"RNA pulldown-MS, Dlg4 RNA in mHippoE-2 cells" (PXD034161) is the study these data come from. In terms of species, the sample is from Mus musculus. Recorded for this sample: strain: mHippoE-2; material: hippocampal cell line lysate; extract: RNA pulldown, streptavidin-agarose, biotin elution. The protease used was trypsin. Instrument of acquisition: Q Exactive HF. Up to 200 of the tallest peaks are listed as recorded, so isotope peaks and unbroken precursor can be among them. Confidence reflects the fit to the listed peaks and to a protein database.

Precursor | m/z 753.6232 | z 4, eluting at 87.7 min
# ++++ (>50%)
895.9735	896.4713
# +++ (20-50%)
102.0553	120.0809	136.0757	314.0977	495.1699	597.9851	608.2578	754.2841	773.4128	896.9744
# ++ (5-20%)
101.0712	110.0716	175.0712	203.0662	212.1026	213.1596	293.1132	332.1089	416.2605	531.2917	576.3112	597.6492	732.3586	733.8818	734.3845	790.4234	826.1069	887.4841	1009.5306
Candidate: DSEYLLQENEPNLSLDQHLLEDLQR (strong, 90%)
Monoisotopic mass: 3010.4520 Da | Explained intensity: 82% | Cleavages seen: 11 of 24 | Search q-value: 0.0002 | Protein's organism: Mus musculus | Precursor neutral mass: 3010.464 Da
Annotated peaks:
101.07: Imm-Q
102.06: Imm-E
110.07: Imm-H
136.08: Imm-Y
175.07: a2
203.07: b2
212.10: int. PN
293.11: int. EY
314.10: b3-H2O
332.11: b3
416.26: y3
495.17: b4
531.29: y4
576.31: y9++
597.65: y15+++
597.99: y15+++ isotope
608.26: b5
733.88: y12++
734.38: y12++ isotope
773.41: y6
790.42: y13++
895.97: y15++
896.47: y15++ isotope
896.97: y15++ 2nd isotope